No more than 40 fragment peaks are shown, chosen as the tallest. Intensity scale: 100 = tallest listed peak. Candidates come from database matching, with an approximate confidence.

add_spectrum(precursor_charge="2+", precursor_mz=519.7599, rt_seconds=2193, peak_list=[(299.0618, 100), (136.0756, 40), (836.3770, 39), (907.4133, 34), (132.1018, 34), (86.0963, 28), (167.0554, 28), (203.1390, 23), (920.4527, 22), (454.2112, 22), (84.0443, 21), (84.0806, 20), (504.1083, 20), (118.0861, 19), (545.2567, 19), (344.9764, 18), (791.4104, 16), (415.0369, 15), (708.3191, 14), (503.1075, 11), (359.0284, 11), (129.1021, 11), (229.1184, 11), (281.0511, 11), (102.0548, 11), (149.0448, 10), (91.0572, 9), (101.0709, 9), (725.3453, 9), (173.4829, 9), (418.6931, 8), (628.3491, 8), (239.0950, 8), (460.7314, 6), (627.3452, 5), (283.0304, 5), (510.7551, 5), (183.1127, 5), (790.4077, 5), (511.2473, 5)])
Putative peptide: KTAEDYQAL
Posterior probability: 0.75
Other contenders: GKETEYQAL, 0.20
Another sequence also explains some of the peaks.
Neutral mass: 1037.505 Da
Fragment matches (first sequence): [(136.0756, "imm. Y"), (836.3770, "b7"), (907.4133, "b8"), (132.1018, "y1"), (86.0963, "imm. L/I"), (203.1390, "y2"), (454.2112, "b8²⁺"), (84.0443, "imm. E-H2O"), (84.0806, "imm. K-NH3"), (545.2567, "b5"), (708.3191, "b6"), (102.0548, "imm. E"), (101.0709, "imm. Q"), (418.6931, "b7²⁺"), (510.7551, "precursor-H2O²⁺"), (511.2473, "precursor-NH3²⁺")]

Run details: The specimen is from Homo sapiens. Recorded for this sample: run type: fraction series; strain: SK-N-MC expressing HLA-A*02:01; material: cells; health: Ewing sarcoma; treatment: interferon gamma; dose: 100 IU/mL; time: 24 h; extract: HLA class I peptides (bb7.2 immunoprecipitation); fraction: 3. Was there a digestion step? No, the peptides were measured without protease treatment. Setup: Orbitrap Fusion, HCD.